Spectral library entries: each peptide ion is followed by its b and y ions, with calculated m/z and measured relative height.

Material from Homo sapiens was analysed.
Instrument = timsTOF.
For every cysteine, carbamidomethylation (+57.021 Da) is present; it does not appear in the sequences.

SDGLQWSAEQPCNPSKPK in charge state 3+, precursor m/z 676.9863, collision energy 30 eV
```
260.088,38.2 (b3)
464.239,100.0 (y8^2)
501.230,74.5 (b5)
628.309,77.7 (y11^2)
671.825,72.6 (y12^2)
764.864,66.3 (y13^2)
828.894,59.9 (y14^2)
830.419,47.8 (y7)
913.946,68.8 (y16^2)
927.472,23.6 (y8)
1184.573,38.2 (y10)
```

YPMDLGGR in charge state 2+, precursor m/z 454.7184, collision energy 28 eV
```
261.123,20.3 (b2)
289.162,21.2 (y3)
392.164,26.9 (b3)
402.246,34.7 (y4)
507.191,9.2 (b4)
517.273,52.3 (y5)
648.313,100.0 (y6)
677.296,9.0 (b6)
734.318,15.3 (b7)
745.366,95.3 (y7)
```

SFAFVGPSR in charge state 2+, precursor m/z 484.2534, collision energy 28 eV
```
235.108,29.1 (b2)
306.145,33.2 (b3)
359.204,43.8 (y3)
416.225,74.3 (y4)
453.213,11.3 (b4)
515.294,100.0 (y5)
662.362,79.2 (y6)
733.399,97.8 (y7)
```

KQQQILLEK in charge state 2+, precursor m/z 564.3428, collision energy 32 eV
```
276.155,51.7 (y2)
385.219,76.6 (b3)
389.239,99.3 (y3)
502.324,57.9 (y4)
513.278,31.0 (b4)
615.408,30.3 (y5)
626.362,100.0 (b5)
739.446,93.1 (b6)
743.466,43.5 (y6)
852.530,42.1 (b7)
871.525,49.0 (y7)
981.573,82.1 (b8)
999.583,60.7 (y8)
```

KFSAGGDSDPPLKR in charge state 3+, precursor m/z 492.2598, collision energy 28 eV
```
257.179,55.6 (y4^2)
303.214,66.2 (y2)
305.705,60.9 (y5^2)
416.298,68.9 (y3)
491.261,27.8 (b5)
492.759,62.3 (y9^2)
513.351,45.7 (y4)
521.270,98.0 (y10^2)
548.283,77.5 (b6)
556.788,65.6 (y11^2)
600.304,53.7 (y12^2)
610.404,90.1 (y5)
663.310,21.9 (b7)
673.839,100.0 (y13^2)
725.430,27.8 (y6)
750.342,33.1 (b8)
812.462,24.5 (y7)
865.369,53.0 (b9)
927.489,23.8 (y8)
```

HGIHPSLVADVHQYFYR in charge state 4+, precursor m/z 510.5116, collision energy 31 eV
```
308.172,55.0 (b3)
315.161,53.1 (b6^2)
338.182,32.1 (y2)
371.703,59.3 (b7^2)
421.238,27.8 (b8^2)
445.231,100.0 (b4)
456.756,51.7 (b9^2)
457.219,26.8 (y6^2)
485.251,43.1 (y3)
506.754,36.4 (y7^2)
514.270,58.3 (b10^2)
629.315,22.0 (b6)
648.314,48.8 (y4)
649.320,40.7 (y10^2)
742.399,24.9 (b7)
749.378,69.4 (y12^2)
776.373,65.1 (y5)
841.468,56.0 (b8)
912.505,24.9 (b9)
913.432,34.9 (y6)
1012.500,22.0 (y7)
1027.532,23.0 (b10)
1127.527,16.7 (y8)
1198.564,44.0 (y9)
1297.632,23.0 (y10)
```

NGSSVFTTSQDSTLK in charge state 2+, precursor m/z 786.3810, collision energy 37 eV
```
361.245,56.6 (y3)
445.204,100.0 (b5)
448.277,41.2 (y4)
563.304,72.1 (y5)
592.273,25.7 (b6)
691.362,43.4 (y6)
693.320,66.2 (b7)
778.394,44.1 (y7)
879.442,51.5 (y8)
980.490,39.0 (y9)
1127.558,28.7 (y10)
1226.626,84.6 (y11)
1313.658,25.7 (y12)
```

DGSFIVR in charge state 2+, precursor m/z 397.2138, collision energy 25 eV
```
260.088,24.3 (b3)
274.187,26.4 (y2)
387.271,54.1 (y3)
534.340,100.0 (y4)
621.372,29.4 (y5)
678.393,26.0 (y6)
```